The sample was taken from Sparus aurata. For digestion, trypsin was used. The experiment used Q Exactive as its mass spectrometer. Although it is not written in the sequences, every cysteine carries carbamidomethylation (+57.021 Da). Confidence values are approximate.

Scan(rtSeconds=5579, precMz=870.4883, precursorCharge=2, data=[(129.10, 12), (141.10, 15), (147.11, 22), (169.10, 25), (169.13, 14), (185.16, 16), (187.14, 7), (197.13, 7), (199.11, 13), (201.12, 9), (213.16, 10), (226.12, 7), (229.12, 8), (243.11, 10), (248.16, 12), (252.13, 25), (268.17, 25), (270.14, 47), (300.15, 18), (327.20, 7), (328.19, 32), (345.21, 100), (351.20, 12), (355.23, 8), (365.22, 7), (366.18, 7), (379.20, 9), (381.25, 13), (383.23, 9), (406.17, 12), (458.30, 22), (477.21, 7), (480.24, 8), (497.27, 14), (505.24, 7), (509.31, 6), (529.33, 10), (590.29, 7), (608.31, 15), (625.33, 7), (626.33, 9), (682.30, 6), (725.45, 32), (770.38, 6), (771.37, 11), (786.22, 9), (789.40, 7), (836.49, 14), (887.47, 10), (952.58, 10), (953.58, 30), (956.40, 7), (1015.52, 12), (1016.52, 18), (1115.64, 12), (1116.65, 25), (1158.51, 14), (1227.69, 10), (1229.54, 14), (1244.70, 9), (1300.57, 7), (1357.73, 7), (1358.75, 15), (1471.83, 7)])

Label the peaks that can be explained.
y3 at 345.21; b3 at 270.14; y3-NH3 at 328.19; y7 at 725.45; b2 at 169.10; b3-H2O at 252.13; internal PVA at 268.17; y4 at 458.30; y1 at 147.11; b6-NH3 at 608.31; a2 at 141.10; y8-NH3 at 836.49; internal PV-CO at 169.13; b5 at 497.27; internal PVAL at 381.25; internal PT at 199.11; internal NQY at 406.17; y10 at 1115.64; b9 at 1015.52; y1-H2O at 129.10; y2 at 248.16; b7-NH3 at 771.37; internal NQ at 243.11; y5 at 529.33; b8 at 887.47; y9 at 952.58; b4 at 383.23; a4 at 355.23; b5-NH3 at 480.24; internal PV at 197.13; y3-H2O at 327.20; internal QP at 226.12; b6 at 625.33; b4-H2O at 365.22; internal NQYV at 505.24; b7-H2O at 770.38

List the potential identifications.
PATLNQYVQPVALPTK
Certainty: 0.99
Close rivals: none in contention

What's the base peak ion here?
m/z 345.21 is y3: the last 3 residues (PTK), charge 1+.